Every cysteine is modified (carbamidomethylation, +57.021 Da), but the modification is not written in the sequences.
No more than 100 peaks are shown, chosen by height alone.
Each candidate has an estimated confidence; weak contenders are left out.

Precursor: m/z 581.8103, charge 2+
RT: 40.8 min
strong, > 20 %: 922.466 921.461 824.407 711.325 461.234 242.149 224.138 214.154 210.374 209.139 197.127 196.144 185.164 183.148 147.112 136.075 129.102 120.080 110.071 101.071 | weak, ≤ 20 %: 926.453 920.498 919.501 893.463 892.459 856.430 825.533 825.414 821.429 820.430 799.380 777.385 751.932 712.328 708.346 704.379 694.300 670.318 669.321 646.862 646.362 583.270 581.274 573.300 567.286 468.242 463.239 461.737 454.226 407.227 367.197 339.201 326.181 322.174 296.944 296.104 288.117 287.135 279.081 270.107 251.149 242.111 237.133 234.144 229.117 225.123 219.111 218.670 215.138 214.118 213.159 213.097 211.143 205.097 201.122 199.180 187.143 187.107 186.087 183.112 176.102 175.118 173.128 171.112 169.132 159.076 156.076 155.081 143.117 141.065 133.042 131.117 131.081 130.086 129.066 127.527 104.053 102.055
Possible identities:
1. QLPLQDFSSK (0.99)
Calculated mass: 1161.6030 Da; Precursor error: +2.6 ppm; Intensity explained: 43%; From protein: Testin-like (LOC116301241, A0A6P8IHD7); Observed mass: 1161.606 Da; Stretches of unproven order: Q1-L2, Q5-D6, F7-S8
Annotation: 147.11: y1 | 234.14: y2 | 468.24: y4 | 711.33: y6 | 824.41: y7 | 921.46: y8 | 461.23: y8++ | 242.15: b2 | 339.20: b3 | 129.10: y1-H2O | 130.09: y1-NH3 | 694.30: y6-NH3 | 224.14: b2-H2O | 225.12: b2-NH3 | 322.17: b3-NH3 | 101.07: a1 | 214.15: a2 | 454.23: int(PLQD) | 120.08: imm(F) | 461.74: y8++ M+1 | 712.33: y6 M+1 | 825.41: y7 M+1 | 922.47: y8 M+1

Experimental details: Sample species: Actinia fragacea. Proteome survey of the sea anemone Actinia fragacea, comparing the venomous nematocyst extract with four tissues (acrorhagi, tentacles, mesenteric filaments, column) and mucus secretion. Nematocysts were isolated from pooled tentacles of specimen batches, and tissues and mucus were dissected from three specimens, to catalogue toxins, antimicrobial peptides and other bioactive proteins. Enzymatic digestion was performed using trypsin. The data come from Q Exactive HF.